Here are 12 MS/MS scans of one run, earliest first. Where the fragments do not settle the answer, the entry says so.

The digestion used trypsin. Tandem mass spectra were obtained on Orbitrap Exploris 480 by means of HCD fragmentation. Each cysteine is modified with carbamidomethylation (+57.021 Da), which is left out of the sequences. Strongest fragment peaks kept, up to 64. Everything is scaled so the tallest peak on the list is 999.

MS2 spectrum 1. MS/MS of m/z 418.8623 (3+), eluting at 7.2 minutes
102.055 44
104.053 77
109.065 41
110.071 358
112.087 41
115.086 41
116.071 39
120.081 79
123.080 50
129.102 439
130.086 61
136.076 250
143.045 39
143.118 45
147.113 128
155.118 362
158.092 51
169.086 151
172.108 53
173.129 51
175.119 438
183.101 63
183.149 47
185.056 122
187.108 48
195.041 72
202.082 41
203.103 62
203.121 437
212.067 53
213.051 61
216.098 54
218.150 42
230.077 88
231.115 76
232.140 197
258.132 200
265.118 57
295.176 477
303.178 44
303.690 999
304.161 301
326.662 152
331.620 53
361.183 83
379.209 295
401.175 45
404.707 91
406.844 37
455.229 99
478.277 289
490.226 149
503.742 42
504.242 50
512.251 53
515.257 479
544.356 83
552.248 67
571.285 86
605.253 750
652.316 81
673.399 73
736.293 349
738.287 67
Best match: DNNTGVHPGEGR picked at isotope +2 (99%)
Modified residues: none
Peak identities:
102.055 44 imm E
104.053 77 ?
109.065 41 ?
110.071 358 imm H
112.087 41 imm R-NH3
115.086 41 ?
116.071 39 ?
120.081 79 ?
123.080 50 ?
129.102 439 ?
130.086 61 ?
136.076 250 ?
143.045 39 ?
143.118 45 ?
147.113 128 ?
155.118 362 ?
158.092 51 y1-NH3
169.086 151 ?
172.108 53 ?
173.129 51 ?
175.119 438 y1
183.101 63 ?
183.149 47 ?
185.056 122 ?
187.108 48 ?
195.041 72 ?
202.082 41 a2
203.103 62 ?
203.121 437 ?
212.067 53 b2-H2O
213.051 61 b2-NH3
216.098 54 ?
218.150 42 ?
230.077 88 b2
231.115 76 ?
232.140 197 y2
258.132 200 y5²⁺
265.118 57 ?
295.176 477 ?
303.178 44 ?
303.690 999 ?
304.161 301 ?
326.662 152 y6²⁺
331.620 53 ?
361.183 83 y3
379.209 295 ?
401.175 45 y4-NH3
404.707 91 y8²⁺
406.844 37 ?
455.229 99 y9²⁺
478.277 289 ?
490.226 149 ?
503.742 42 y10-NH3²⁺
504.242 50 y10-NH3²⁺+i
512.251 53 y10²⁺
515.257 479 y5
544.356 83 ?
552.248 67 ?
571.285 86 ?
605.253 750 ?
652.316 81 y6
673.399 73 ?
736.293 349 ?
738.287 67 ?

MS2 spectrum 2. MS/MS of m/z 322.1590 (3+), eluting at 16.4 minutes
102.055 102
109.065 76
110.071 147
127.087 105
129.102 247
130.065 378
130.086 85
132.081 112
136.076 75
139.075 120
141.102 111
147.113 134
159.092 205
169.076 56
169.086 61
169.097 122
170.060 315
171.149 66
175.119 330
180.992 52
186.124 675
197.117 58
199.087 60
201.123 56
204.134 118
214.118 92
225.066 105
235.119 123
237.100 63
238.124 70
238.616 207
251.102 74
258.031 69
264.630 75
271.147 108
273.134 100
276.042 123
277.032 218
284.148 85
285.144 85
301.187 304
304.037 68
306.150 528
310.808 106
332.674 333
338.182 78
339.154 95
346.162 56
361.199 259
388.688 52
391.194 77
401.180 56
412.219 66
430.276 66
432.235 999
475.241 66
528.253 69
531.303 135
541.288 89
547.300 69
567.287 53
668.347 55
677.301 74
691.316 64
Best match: WVSDHYR picked at isotope +2 (65%)
Peak identities:
102.055 102 ?
109.065 76 ?
110.071 147 imm H
127.087 105 ?
129.102 247 ?
130.065 378 ?
130.086 85 ?
132.081 112 ?
136.076 75 imm Y
139.075 120 ?
141.102 111 ?
147.113 134 ?
159.092 205 imm W
169.076 56 ?
169.086 61 ?
169.097 122 ?
170.060 315 ?
171.149 66 ?
175.119 330 y1
180.992 52 ?
186.124 675 ?
197.117 58 ?
199.087 60 ?
201.123 56 ?
204.134 118 ?
214.118 92 ?
225.066 105 ?
235.119 123 ?
237.100 63 ?
238.124 70 y3²⁺
238.616 207 ?
251.102 74 ?
258.031 69 ?
264.630 75 ?
271.147 108 ?
273.134 100 ?
276.042 123 ?
277.032 218 ?
284.148 85 ?
285.144 85 ?
301.187 304 ?
304.037 68 ?
306.150 528 ?
310.808 106 ?
332.674 333 ?
338.182 78 y2
339.154 95 y5²⁺
346.162 56 ?
361.199 259 ?
388.688 52 y6²⁺
391.194 77 ?
401.180 56 ?
412.219 66 ?
430.276 66 ?
432.235 999 ?
475.241 66 y3
528.253 69 ?
531.303 135 ?
541.288 89 ?
547.300 69 ?
567.287 53 ?
668.347 55 ?
677.301 74 y5
691.316 64 ?

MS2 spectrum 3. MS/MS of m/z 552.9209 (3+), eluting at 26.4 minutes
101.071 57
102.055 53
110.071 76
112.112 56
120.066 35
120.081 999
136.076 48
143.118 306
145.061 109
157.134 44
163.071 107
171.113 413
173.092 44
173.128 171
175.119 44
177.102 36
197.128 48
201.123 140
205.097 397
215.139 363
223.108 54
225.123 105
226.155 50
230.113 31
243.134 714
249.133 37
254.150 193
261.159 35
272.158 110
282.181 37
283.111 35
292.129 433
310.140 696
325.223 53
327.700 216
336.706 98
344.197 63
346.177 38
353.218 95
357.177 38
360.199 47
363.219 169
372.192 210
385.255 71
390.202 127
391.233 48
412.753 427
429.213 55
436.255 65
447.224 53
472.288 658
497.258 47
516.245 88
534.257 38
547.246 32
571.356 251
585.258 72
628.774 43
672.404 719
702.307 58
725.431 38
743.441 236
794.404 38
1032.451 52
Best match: [Delta:H(2)C(2)]-LNFSHGDYAEHGQR (65%)
Peak identities:
101.071 57 imm Q
102.055 53 imm E
110.071 76 imm H
112.112 56 a1
120.066 35 ?
120.081 999 imm F
136.076 48 imm Y
143.118 306 ?
145.061 109 ?
157.134 44 ?
163.071 107 ?
171.113 413 ?
173.092 44 ?
173.128 171 ?
175.119 44 y1
177.102 36 ?
197.128 48 ?
201.123 140 ?
205.097 397 ?
215.139 363 ?
223.108 54 ?
225.123 105 ?
226.155 50 a2
230.113 31 ?
243.134 714 ?
249.133 37 y4²⁺
254.150 193 b2
261.159 35 ?
272.158 110 ?
282.181 37 ?
283.111 35 ?
292.129 433 ?
310.140 696 ?
325.223 53 ?
327.700 216 ?
336.706 98 ?
344.197 63 ?
346.177 38 ?
353.218 95 ?
357.177 38 ?
360.199 47 y3
363.219 169 ?
372.192 210 ?
385.255 71 ?
390.202 127 ?
391.233 48 ?
412.753 427 ?
429.213 55 ?
436.255 65 ?
447.224 53 ?
472.288 658 ?
497.258 47 y4
516.245 88 ?
534.257 38 ?
547.246 32 precursor-NH3³⁺
571.356 251 ?
585.258 72 y10²⁺
628.774 43 y11²⁺
672.404 719 ?
702.307 58 y12²⁺
725.431 38 ?
743.441 236 ?
794.404 38 ?
1032.451 52 y9

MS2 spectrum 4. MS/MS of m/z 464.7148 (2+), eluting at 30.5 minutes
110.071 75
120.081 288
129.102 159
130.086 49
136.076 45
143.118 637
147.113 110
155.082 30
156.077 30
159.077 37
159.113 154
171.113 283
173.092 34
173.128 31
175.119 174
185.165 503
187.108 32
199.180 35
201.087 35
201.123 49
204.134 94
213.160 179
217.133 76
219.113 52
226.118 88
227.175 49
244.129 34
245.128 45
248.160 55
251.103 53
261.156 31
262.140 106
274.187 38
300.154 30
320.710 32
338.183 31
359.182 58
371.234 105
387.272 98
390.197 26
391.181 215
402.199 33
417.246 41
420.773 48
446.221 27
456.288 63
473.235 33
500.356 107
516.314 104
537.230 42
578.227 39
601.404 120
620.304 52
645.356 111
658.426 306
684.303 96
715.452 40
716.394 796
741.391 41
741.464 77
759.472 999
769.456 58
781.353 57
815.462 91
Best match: FPFM[Oxidation]AN[Deamidated]GK (90%)
Modified residues: oxidation on M4 and deamidation on N6
Taxon: Streptomyces albidoflavus
Peak identities:
110.071 75 ?
120.081 288 imm F
129.102 159 y1-H2O
130.086 49 y1-NH3
136.076 45 ?
143.118 637 ?
147.113 110 y1
155.082 30 ?
156.077 30 ?
159.077 37 ?
159.113 154 ?
171.113 283 ?
173.092 34 ?
173.128 31 ?
175.119 174 ?
185.165 503 ?
187.108 32 y2-NH3
199.180 35 ?
201.087 35 ?
201.123 49 ?
204.134 94 y2
213.160 179 ?
217.133 76 a2
219.113 52 ?
226.118 88 ?
227.175 49 ?
244.129 34 ?
245.128 45 b2
248.160 55 ?
251.103 53 ?
261.156 31 ?
262.140 106 ?
274.187 38 ?
300.154 30 ?
320.710 32 ?
338.183 31 ?
359.182 58 y7-CH4SO²⁺
371.234 105 ?
387.272 98 ?
390.197 26 y4
391.181 215 y7²⁺
402.199 33 ?
417.246 41 ?
420.773 48 ?
446.221 27 ?
456.288 63 ?
473.235 33 y5-CH4SO
500.356 107 ?
516.314 104 ?
537.230 42 y5
578.227 39 ?
601.404 120 ?
620.304 52 y6-CH4SO
645.356 111 ?
658.426 306 ?
684.303 96 y6
715.452 40 ?
716.394 796 ?
741.391 41 ?
741.464 77 ?
759.472 999 ?
769.456 58 ?
781.353 57 y7
815.462 91 ?

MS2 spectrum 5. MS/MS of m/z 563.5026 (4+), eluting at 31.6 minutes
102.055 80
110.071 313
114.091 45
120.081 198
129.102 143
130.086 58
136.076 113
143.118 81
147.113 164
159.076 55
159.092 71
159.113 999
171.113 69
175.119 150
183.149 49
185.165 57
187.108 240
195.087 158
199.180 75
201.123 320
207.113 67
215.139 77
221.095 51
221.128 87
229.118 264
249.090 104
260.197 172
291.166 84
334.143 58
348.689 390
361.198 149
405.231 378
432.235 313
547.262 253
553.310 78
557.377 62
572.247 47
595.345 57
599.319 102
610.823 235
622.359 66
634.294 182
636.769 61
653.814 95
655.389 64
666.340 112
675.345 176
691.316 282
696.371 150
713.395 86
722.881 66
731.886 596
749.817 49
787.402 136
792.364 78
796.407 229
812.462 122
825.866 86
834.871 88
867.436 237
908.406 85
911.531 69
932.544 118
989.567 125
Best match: SVM[Oxidation]TFGISHHTDETGSDAWR picked at isotope +1 (99%)
Modified residues: oxidation on M3
Peak identities:
102.055 80 imm E
110.071 313 imm H
114.091 45 ?
120.081 198 imm F
129.102 143 ?
130.086 58 ?
136.076 113 ?
143.118 81 ?
147.113 164 ?
159.076 55 ?
159.092 71 imm W
159.113 999 a2
171.113 69 ?
175.119 150 y1
183.149 49 ?
185.165 57 ?
187.108 240 b2
195.087 158 ?
199.180 75 ?
201.123 320 ?
207.113 67 ?
215.139 77 ?
221.095 51 ?
221.128 87 ?
229.118 264 ?
249.090 104 ?
260.197 172 ?
291.166 84 ?
334.143 58 b3
348.689 390 ?
361.198 149 y2
405.231 378 ?
432.235 313 y3
547.262 253 y4
553.310 78 ?
557.377 62 ?
572.247 47 ?
595.345 57 ?
599.319 102 ?
610.823 235 ?
622.359 66 ?
634.294 182 y5
636.769 61 ?
653.814 95 ?
655.389 64 ?
666.340 112 ?
675.345 176 ?
691.316 282 y6
696.371 150 ?
713.395 86 ?
722.881 66 ?
731.886 596 ?
749.817 49 y13²⁺
787.402 136 ?
792.364 78 y7
796.407 229 ?
812.462 122 ?
825.866 86 y15-H2O²⁺
834.871 88 y15²⁺
867.436 237 ?
908.406 85 y16²⁺
911.531 69 ?
932.544 118 ?
989.567 125 ?

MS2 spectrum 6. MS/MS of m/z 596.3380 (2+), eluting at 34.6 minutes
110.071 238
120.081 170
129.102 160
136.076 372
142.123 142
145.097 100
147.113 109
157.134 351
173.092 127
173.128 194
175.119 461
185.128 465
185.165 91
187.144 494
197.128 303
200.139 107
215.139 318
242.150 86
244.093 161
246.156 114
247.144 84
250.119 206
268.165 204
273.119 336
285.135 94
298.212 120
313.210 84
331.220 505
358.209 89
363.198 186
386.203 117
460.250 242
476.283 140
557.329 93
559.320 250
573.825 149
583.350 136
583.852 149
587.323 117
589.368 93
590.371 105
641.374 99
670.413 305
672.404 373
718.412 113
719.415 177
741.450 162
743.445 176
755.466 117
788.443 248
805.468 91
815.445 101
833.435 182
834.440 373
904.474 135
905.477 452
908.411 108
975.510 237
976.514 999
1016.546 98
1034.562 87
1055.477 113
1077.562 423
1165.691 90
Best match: TGNIFVLDRR picked at isotope +1 (99%)
Modified residues: none
Peak identities:
110.071 238 ?
120.081 170 imm F
129.102 160 ?
136.076 372 ?
142.123 142 ?
145.097 100 ?
147.113 109 ?
157.134 351 ?
173.092 127 ?
173.128 194 ?
175.119 461 y1
185.128 465 ?
185.165 91 ?
187.144 494 ?
197.128 303 ?
200.139 107 ?
215.139 318 ?
242.150 86 ?
244.093 161 ?
246.156 114 ?
247.144 84 ?
250.119 206 ?
268.165 204 ?
273.119 336 b3
285.135 94 ?
298.212 120 ?
313.210 84 y2-H2O
331.220 505 y2
358.209 89 a4
363.198 186 ?
386.203 117 b4
460.250 242 ?
476.283 140 ?
557.329 93 ?
559.320 250 ?
573.825 149 ?
583.350 136 ?
583.852 149 ?
587.323 117 precursor-NH3²⁺
589.368 93 ?
590.371 105 ?
641.374 99 y5-NH3
670.413 305 ?
672.404 373 ?
718.412 113 ?
719.415 177 ?
741.450 162 ?
743.445 176 ?
755.466 117 ?
788.443 248 y6-NH3
805.468 91 y6
815.445 101 ?
833.435 182 ?
834.440 373 ?
904.474 135 ?
905.477 452 ?
908.411 108 ?
975.510 237 ?
976.514 999 ?
1016.546 98 b9
1034.562 87 ?
1055.477 113 ?
1077.562 423 ?
1165.691 90 ?

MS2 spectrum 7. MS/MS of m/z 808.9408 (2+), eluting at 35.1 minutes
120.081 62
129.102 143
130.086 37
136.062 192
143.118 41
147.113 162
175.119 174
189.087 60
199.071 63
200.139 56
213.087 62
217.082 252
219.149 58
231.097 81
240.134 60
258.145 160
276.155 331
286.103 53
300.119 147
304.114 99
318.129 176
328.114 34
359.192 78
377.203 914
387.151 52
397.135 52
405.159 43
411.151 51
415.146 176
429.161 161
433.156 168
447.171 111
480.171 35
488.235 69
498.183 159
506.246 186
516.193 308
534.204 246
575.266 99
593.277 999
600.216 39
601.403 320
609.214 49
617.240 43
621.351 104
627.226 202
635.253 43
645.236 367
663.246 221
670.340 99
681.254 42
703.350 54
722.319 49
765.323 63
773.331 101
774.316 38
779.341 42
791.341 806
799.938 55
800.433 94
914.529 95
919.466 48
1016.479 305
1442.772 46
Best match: VFEGNRPTN[Deamidated]SILLR (45%)
Peak identities:
120.081 62 imm F
129.102 143 ?
130.086 37 ?
136.062 192 ?
143.118 41 ?
147.113 162 ?
175.119 174 y1
189.087 60 ?
199.071 63 ?
200.139 56 ?
213.087 62 ?
217.082 252 ?
219.149 58 a2
231.097 81 ?
240.134 60 ?
258.145 160 ?
276.155 331 ?
286.103 53 ?
300.119 147 ?
304.114 99 ?
318.129 176 ?
328.114 34 ?
359.192 78 ?
377.203 914 ?
387.151 52 ?
397.135 52 ?
405.159 43 ?
411.151 51 ?
415.146 176 ?
429.161 161 ?
433.156 168 ?
447.171 111 ?
480.171 35 ?
488.235 69 ?
498.183 159 ?
506.246 186 ?
516.193 308 ?
534.204 246 ?
575.266 99 ?
593.277 999 ?
600.216 39 ?
601.403 320 y5
609.214 49 ?
617.240 43 ?
621.351 104 y11²⁺
627.226 202 ?
635.253 43 ?
645.236 367 ?
663.246 221 ?
670.340 99 ?
681.254 42 ?
703.350 54 b6
722.319 49 ?
765.323 63 ?
773.331 101 ?
774.316 38 ?
779.341 42 ?
791.341 806 ?
799.938 55 precursor-H2O²⁺
800.433 94 precursor-NH3²⁺
914.529 95 y8
919.466 48 ?
1016.479 305 b9
1442.772 46 b13

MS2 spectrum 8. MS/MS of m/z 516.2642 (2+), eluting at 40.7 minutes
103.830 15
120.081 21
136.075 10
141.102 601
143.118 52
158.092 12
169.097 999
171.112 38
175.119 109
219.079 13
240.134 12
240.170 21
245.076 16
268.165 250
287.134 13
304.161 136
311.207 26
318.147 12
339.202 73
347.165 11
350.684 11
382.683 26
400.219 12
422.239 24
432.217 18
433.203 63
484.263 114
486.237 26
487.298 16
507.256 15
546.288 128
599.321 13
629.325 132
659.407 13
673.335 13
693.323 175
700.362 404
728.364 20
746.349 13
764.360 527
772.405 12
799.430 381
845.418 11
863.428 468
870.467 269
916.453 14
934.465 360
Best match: PAVAM[Oxidation]LEER (99%)
Modified residues: oxidation on M5
Peak identities:
103.830 15 ?
120.081 21 ?
136.075 10 ?
141.102 601 a2
143.118 52 int. AV-CO
158.092 12 y1-NH3
169.097 999 b2
171.112 38 int. AV
175.119 109 y1
219.079 13 int. AM[Oxidation]
240.134 12 ?
240.170 21 a3
245.076 16 ?
268.165 250 b3
287.134 13 y2-NH3
304.161 136 y2
311.207 26 a4
318.147 12 int. VAM[Oxidation]
339.202 73 b4
347.165 11 y5²⁺
350.684 11 y6-CH4SO²⁺
382.683 26 y6²⁺
400.219 12 y7-CH4SO²⁺
422.239 24 b5-CH4SO
432.217 18 y7²⁺
433.203 63 y3
484.263 114 precursor-CH4SO²⁺
486.237 26 b5
487.298 16 ?
507.256 15 precursor-H2O²⁺
546.288 128 y4
599.321 13 b6
629.325 132 y5-CH4SO
659.407 13 ?
673.335 13 ?
693.323 175 y5
700.362 404 y6-CH4SO
728.364 20 b7
746.349 13 y6-H2O
764.360 527 y6
772.405 12 ?
799.430 381 y7-CH4SO
845.418 11 y7-H2O
863.428 468 y7
870.467 269 y8-CH4SO
916.453 14 y8-H2O
934.465 360 y8

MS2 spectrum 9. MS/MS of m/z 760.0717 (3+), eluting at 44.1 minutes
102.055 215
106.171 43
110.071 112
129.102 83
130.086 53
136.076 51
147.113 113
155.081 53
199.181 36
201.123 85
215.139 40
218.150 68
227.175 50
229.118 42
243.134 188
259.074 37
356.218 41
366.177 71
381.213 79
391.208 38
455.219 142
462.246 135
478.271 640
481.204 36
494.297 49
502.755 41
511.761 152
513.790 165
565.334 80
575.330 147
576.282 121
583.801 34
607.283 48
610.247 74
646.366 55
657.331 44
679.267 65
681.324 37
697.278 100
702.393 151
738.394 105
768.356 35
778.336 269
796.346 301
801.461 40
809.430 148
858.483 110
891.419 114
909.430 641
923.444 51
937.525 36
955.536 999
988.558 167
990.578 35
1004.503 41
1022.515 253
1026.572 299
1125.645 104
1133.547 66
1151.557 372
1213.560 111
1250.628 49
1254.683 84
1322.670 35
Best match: EVHDESVLLEVAPGVHAIYAK picked at isotope +2 (99%)
Modified residues: none
Peak identities:
102.055 215 a1
106.171 43 ?
110.071 112 imm H
129.102 83 y1-H2O
130.086 53 y1-NH3
136.076 51 imm Y
147.113 113 y1
155.081 53 int. PG
199.181 36 int. LL-CO
201.123 85 a2
215.139 40 int. LE-CO
218.150 68 y2
227.175 50 int. LL
229.118 42 b2
243.134 188 int. LE
259.074 37 ?
356.218 41 int. LLE
366.177 71 b3
381.213 79 y3
391.208 38 int. PGVH
455.219 142 b8²⁺
462.246 135 int. PGVHA
478.271 640 y9²⁺
481.204 36 b4
494.297 49 y4
502.755 41 b9-H2O²⁺
511.761 152 b9²⁺
513.790 165 y10²⁺
565.334 80 y5
575.330 147 int. PGVHAI
576.282 121 b10²⁺
583.801 34 ?
607.283 48 ?
610.247 74 b5
646.366 55 ?
657.331 44 ?
679.267 65 b6-H2O
681.324 37 ?
697.278 100 b6
702.393 151 y6
738.394 105 ?
768.356 35 a7
778.336 269 b7-H2O
796.346 301 b7
801.461 40 y7
809.430 148 ?
858.483 110 y8
891.419 114 b8-H2O
909.430 641 b8
923.444 51 ?
937.525 36 ?
955.536 999 y9
988.558 167 ?
990.578 35 ?
1004.503 41 b9-H2O
1022.515 253 b9
1026.572 299 y10
1125.645 104 y11
1133.547 66 b10-H2O
1151.557 372 b10
1213.560 111 ?
1250.628 49 b11
1254.683 84 y12
1322.670 35 ?

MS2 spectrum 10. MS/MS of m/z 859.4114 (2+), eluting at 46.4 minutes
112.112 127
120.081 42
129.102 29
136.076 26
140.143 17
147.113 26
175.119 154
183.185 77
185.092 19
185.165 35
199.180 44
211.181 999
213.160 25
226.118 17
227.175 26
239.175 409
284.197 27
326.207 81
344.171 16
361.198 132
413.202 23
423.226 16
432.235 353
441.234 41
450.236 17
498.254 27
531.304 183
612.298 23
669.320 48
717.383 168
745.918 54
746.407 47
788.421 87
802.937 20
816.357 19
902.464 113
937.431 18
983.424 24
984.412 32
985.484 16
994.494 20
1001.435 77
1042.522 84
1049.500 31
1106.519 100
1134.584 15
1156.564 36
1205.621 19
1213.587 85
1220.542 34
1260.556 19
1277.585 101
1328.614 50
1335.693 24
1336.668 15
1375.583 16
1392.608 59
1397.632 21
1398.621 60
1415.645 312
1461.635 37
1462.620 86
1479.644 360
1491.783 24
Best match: [Delta:H(2)C(2)]-IVSDGNGM[Oxidation]NAWVAWR (55%)
Peak identities:
112.112 127 a1
120.081 42 ?
129.102 29 ?
136.076 26 ?
140.143 17 ?
147.113 26 ?
175.119 154 y1
183.185 77 ?
185.092 19 ?
185.165 35 ?
199.180 44 ?
211.181 999 a2
213.160 25 ?
226.118 17 ?
227.175 26 ?
239.175 409 b2
284.197 27 ?
326.207 81 b3
344.171 16 y2-NH3
361.198 132 y2
413.202 23 ?
423.226 16 b4-H2O
432.235 353 y3
441.234 41 b4
450.236 17 ?
498.254 27 b5
531.304 183 y4
612.298 23 b6
669.320 48 b7
717.383 168 y5
745.918 54 ?
746.407 47 ?
788.421 87 y6
802.937 20 ?
816.357 19 b8
902.464 113 y7
937.431 18 b10-CH4SO
983.424 24 b10-H2O
984.412 32 b10-NH3
985.484 16 ?
994.494 20 ?
1001.435 77 b10
1042.522 84 y9-CH4SO
1049.500 31 y8
1106.519 100 y9
1134.584 15 ?
1156.564 36 y10-CH4SO
1205.621 19 ?
1213.587 85 y11-CH4SO
1220.542 34 ?
1260.556 19 y11-NH3
1277.585 101 y11
1328.614 50 y12-CH4SO
1335.693 24 ?
1336.668 15 ?
1375.583 16 y12-NH3
1392.608 59 y12
1397.632 21 ?
1398.621 60 ?
1415.645 312 y13-CH4SO
1461.635 37 y13-H2O
1462.620 86 y13-NH3
1479.644 360 y13
1491.783 24 ?

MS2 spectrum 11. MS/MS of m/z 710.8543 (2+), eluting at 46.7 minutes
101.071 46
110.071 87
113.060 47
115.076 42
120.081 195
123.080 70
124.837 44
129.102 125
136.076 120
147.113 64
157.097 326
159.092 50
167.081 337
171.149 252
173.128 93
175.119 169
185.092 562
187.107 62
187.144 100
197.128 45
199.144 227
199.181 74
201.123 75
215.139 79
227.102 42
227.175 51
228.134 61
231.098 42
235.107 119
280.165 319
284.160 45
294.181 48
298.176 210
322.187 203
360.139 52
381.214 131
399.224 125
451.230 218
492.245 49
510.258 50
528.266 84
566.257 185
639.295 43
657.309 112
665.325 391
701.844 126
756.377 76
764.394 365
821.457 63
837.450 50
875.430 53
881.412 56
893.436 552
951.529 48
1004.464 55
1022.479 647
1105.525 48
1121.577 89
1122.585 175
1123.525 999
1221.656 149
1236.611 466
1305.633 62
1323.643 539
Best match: PSLTEEVVDEFR (99%)
Modified residues: none
Peak identities:
101.071 46 ?
110.071 87 ?
113.060 47 ?
115.076 42 ?
120.081 195 imm F
123.080 70 ?
124.837 44 ?
129.102 125 ?
136.076 120 ?
147.113 64 ?
157.097 326 a2
159.092 50 ?
167.081 337 b2-H2O
171.149 252 int. VV-CO
173.128 93 int. SL-CO
175.119 169 y1
185.092 562 b2
187.107 62 ?
187.144 100 int. LT-CO
197.128 45 int. LT-H2O
199.144 227 int. VV
199.181 74 ?
201.123 75 int. SL
215.139 79 int. LT
227.102 42 ?
227.175 51 ?
228.134 61 ?
231.098 42 int. TE
235.107 119 ?
280.165 319 b3-H2O
284.160 45 ?
294.181 48 ?
298.176 210 b3
322.187 203 y2
360.139 52 int. TEE
381.214 131 b4-H2O
399.224 125 b4
451.230 218 y3
492.245 49 ?
510.258 50 b5-H2O
528.266 84 b5
566.257 185 y4
639.295 43 b6-H2O
657.309 112 b6
665.325 391 y5
701.844 126 precursor-H2O²⁺
756.377 76 b7
764.394 365 y6
821.457 63 ?
837.450 50 ?
875.430 53 y7-H2O
881.412 56 ?
893.436 552 y7
951.529 48 ?
1004.464 55 y8-H2O
1022.479 647 y8
1105.525 48 y9-H2O
1121.577 89 ?
1122.585 175 ?
1123.525 999 y9
1221.656 149 ?
1236.611 466 y10
1305.633 62 y11-H2O
1323.643 539 y11

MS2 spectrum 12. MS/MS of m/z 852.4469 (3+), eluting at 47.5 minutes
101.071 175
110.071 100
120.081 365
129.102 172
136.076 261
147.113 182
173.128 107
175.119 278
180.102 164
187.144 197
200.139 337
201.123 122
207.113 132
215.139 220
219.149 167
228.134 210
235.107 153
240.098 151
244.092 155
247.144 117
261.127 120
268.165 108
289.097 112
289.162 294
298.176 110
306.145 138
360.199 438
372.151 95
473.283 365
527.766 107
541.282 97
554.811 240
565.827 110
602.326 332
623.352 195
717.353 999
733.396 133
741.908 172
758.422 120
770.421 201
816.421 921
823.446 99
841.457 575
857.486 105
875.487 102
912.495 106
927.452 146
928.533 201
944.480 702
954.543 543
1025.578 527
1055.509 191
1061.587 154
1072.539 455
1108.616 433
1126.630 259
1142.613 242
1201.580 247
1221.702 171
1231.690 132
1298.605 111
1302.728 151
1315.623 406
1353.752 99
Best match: LTISHAFALATLNEQQVDELANR picked at isotope +1 (99%)
Modified residues: none
Peak identities:
101.071 175 imm Q
110.071 100 imm H
120.081 365 imm F
129.102 172 ?
136.076 261 ?
147.113 182 ?
173.128 107 int. IS-CO
175.119 278 y1
180.102 164 ?
187.144 197 a2
200.139 337 int. LN-CO
201.123 122 int. IS
207.113 132 ?
215.139 220 b2
219.149 167 ?
228.134 210 int. LN
235.107 153 ?
240.098 151 ?
244.092 155 int. NE
247.144 117 ?
261.127 120 ?
268.165 108 ?
289.097 112 ?
289.162 294 y2
298.176 110 ?
306.145 138 ?
360.199 438 y3
372.151 95 int. NEQ
473.283 365 y4
527.766 107 y9-H2O²⁺
541.282 97 ?
554.811 240 b11-H2O²⁺
565.827 110 ?
602.326 332 y5
623.352 195 b6
717.353 999 y6
733.396 133 ?
741.908 172 b14²⁺
758.422 120 ?
770.421 201 b7
816.421 921 y7
823.446 99 b8-H2O
841.457 575 b8
857.486 105 ?
875.487 102 ?
912.495 106 ?
927.452 146 y8-NH3
928.533 201 ?
944.480 702 y8
954.543 543 b9
1025.578 527 b10
1055.509 191 y9-NH3
1061.587 154 ?
1072.539 455 y9
1108.616 433 b11-H2O
1126.630 259 b11
1142.613 242 ?
1201.580 247 y10
1221.702 171 b12-H2O
1231.690 132 ?
1298.605 111 y11-NH3
1302.728 151 ?
1315.623 406 y11
1353.752 99 b13